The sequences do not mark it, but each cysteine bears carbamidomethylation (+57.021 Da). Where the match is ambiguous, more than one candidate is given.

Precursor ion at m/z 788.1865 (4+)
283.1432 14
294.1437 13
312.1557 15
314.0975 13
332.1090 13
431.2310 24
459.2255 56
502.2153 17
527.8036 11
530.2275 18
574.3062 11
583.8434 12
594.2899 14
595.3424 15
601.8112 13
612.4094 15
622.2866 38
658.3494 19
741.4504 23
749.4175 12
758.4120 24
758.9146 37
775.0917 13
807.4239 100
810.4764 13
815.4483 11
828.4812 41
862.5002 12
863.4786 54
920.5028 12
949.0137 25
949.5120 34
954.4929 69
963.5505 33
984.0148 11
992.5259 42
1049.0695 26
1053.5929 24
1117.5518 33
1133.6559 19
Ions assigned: {"863.48": "y15^2", "992.53": "y18^2", "828.48": "b8", "758.91": "y13^2 isotope", "949.51": "y17^2 isotope", "1049.07": "y19^2", "949.01": "y17^2", "1053.59": "b10", "758.41": "y13^2", "741.45": "b7", "658.35": "y11^2", "612.41": "b6", "601.81": "y10^2", "810.48": "b8-18", "920.50": "y16^2", "583.84": "b11^2", "574.31": "y4", "984.01": "y18-17^2"}
Assignment: KVALSLESPQLSGNPLSIIGELTIDRENR - strong
Molecular formula: C136H233N39O46 | Mass error: +2.4 ppm | Matched intensity: 44% | Observed mass: 3148.717 Da | Residues the ladder does not order: K1-L6, P9-Q10, P15-L16, S17-I18, G20-D25, R26-R29

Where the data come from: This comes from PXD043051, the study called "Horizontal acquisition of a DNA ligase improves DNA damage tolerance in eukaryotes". This one is from Adineta vaga. Sample details: material: whole animal soluble protein extract. The digest was prepared with trypsin. Acquisition instrument: timsTOF Pro.